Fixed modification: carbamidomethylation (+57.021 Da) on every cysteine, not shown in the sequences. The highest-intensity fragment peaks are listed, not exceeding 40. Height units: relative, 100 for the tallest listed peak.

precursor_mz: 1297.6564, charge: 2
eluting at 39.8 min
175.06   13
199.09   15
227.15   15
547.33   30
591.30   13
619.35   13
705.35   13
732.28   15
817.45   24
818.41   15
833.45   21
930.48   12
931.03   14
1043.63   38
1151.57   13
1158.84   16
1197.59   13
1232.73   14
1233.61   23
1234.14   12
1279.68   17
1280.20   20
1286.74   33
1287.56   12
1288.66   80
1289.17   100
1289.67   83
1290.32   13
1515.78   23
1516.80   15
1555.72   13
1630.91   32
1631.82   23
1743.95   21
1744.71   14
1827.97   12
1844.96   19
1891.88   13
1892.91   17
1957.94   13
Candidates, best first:
  EYGSSLLTIDNDKDLLNGVGESVR: secure, 99%
Modified residues: none
Intensity explained: 60%
Protein match: GMP synthase [glutamine-hydrolyzing] (guaA, A9A5Z1)
Position in protein: 100-123
Species: Nitrosopumilus maritimus
Observed mass: 2593.298 Da
Order taken from the database: G3-L6, N11-D12, G18-V19, G20-V23
Ions assigned: 175.06 [y1]; 547.33 [y5]; 619.35 [b6-H2O]; 732.28 [b7-H2O]; 817.45 [y8]; 818.41 [y8+i]; 833.45 [b8-H2O]; 930.48 [y9]; 1043.63 [y10]; 1151.57 [y22²⁺]; 1158.84 [y11]; 1233.61 [y23²⁺]; 1286.74 [y12]; 1287.56 [y12+i]; 1288.66 [parent-H2O²⁺]; 1515.78 [y14]; 1516.80 [y14+i]; 1630.91 [y15]; 1631.82 [y15+i]; 1743.95 [y16]; 1827.97 [y17-NH3]; 1844.96 [y17]; 1891.88 [b17]; 1892.91 [b17+i]; 1957.94 [y18]

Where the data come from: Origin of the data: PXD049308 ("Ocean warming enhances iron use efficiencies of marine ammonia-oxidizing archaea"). In terms of species, the sample is from Nitrosopumilus maritimus SCM1. Proteins were proteolysed with trypsin. The peptides were measured on Orbitrap Fusion. The fragment scans are low resolution (about ±0.5 m/z).